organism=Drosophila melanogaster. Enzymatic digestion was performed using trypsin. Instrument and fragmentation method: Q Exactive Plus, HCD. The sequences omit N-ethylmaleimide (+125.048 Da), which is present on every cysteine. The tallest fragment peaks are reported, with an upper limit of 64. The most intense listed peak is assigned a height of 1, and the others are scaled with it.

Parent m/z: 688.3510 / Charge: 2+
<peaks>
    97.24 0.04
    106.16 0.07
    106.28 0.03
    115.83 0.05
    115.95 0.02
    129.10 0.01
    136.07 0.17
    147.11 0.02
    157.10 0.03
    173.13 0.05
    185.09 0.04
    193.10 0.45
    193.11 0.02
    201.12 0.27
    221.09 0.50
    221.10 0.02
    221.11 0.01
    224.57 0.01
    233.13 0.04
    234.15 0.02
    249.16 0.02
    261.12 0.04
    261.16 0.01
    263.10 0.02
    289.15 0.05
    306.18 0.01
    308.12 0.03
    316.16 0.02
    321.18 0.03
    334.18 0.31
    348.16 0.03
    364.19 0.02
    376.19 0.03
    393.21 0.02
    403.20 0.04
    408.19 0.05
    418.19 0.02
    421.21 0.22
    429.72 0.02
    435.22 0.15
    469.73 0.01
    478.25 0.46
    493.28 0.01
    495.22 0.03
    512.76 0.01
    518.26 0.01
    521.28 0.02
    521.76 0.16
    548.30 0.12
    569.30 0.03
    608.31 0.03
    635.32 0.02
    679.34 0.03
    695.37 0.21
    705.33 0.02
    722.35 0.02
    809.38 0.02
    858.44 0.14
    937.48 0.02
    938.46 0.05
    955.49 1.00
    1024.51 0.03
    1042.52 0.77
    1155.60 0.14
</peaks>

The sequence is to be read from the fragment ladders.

The precursor's neutral mass is 1374.687 Da, given m/z 688.3510 and charge 2+.

y ions in order from the C-terminus, measured from water plus a proton (19.018):
y1 147.11: +128.09 = K
y2 234.15: +87.04 = S
y3 321.18: +87.03 = S
y4 435.22: +114.04 = N
y5 548.30: +113.08 = L/I
y6 695.37: +147.07 = F
y7 858.44: +163.07 = Y
y8 955.49: +97.05 = P
y9 1042.52: +87.03 = S
y10 1155.60: +113.08 = L/I
The gap from the last y ion to the whole peptide (MH+) is 220.09, which corresponds to a gap that fits G + Y (order open)

b series, read from the N-terminus, beginning at a proton (1.007):
b2 221.09: +220.08 = a gap that fits G + Y (order open)
b3 334.18: +113.09 = L/I
b4 421.21: +87.03 = S
b5 518.26: +97.05 = P

Reading, N- to C-terminus: [220.08 Da]LSPYFLNSSK (unresolved stretches are given as masses). Mass does not tell L from I, so L stands for either.

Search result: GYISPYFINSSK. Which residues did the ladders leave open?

220.08: GY, 220.085 by calculation
Its calculated mass is 1374.682 Da, and the precursor gives 1374.687.

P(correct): 99%
Peak labels: y1 at 147.11 | y2 at 234.15 | y3 at 321.18 | y4 at 435.22 | y5 at 548.30 | y6 at 695.37 | y7 at 858.44 | y7++ at 429.72 | y8 at 955.49 | y8++ at 478.25 | y9 at 1042.52 | y9++ at 521.76 | y10 at 1155.60 | b2 at 221.09 | b3 at 334.18 | b4 at 421.21 | b5 at 518.26 | y1-H2O at 129.10 | y4-NH3 at 418.19 | y8-H2O at 937.48 | y8-NH3 at 938.46 | y8-NH3++ at 469.73 | y9-H2O at 1024.51 | y9-H2O++ at 512.76 | y10-H2O++ at 569.30 | b3-H2O at 316.16 | b4-H2O at 403.20 | a2 at 193.10 | a3 at 306.18 | a4 at 393.21 | prec-H2O++ at 679.34 | int SP-CO at 157.10 | int IS-CO at 173.13 | int SP at 185.09 | int IS at 201.12 | int PY-CO at 233.13 | int PY at 261.12 | int FI at 261.16 | int SPY at 348.16 | int YIS at 364.19 | int PYF at 408.19 | int SPYF at 495.22 | int PYFI at 521.28 | int PYFIN at 635.32 | int PYFINS at 722.35 | imm Y at 136.07